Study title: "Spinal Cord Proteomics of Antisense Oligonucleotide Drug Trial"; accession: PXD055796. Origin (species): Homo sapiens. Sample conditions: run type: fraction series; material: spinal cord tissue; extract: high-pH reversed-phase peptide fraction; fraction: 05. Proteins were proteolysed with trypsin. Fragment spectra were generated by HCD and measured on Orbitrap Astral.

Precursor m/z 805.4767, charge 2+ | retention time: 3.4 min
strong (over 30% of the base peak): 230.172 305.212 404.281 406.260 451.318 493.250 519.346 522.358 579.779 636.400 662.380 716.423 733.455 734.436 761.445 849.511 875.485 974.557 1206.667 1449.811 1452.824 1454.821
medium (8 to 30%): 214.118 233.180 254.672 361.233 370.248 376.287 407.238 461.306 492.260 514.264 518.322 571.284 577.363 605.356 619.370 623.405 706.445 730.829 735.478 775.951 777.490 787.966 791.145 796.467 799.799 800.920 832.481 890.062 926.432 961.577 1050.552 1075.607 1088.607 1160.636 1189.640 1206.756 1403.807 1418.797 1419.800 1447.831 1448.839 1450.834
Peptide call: (tmtpro)-VGGSGVNVNAK(tmtpro) [confident, 99%]
Molecular formula: C57[13C]14H122N16[15N]4O21
Calculated monoisotopic mass: 1608.9444 Da
Mass error: -3.5 ppm
Matched intensity: 52%
Backbone bonds with an ion: 10 of 10
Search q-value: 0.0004
From protein: Neuroblast differentiation-associated protein AHNAK (AHNAK, Q09666)
Residues: 253-263
Precursor neutral mass: 1608.939 Da
Order not fixed by the main ion series: none
Peak annotations:
mz,ion
214.118,internal VN
305.212,cleaved tag
376.287,a1
404.281,b1
451.318,y1
461.306,b2
518.322,b3
522.358,y2
577.363,a4
605.356,b4
619.370,y3-NH3
636.400,y3
662.380,b5
733.455,a6
735.478,y4
761.445,b6
796.467,parent-H2O++
832.481,y5-NH3
849.511,y5
875.485,b7
974.557,b8
1075.607,y8-NH3
1088.607,b9
1189.640,y10-NH3
1206.667,y10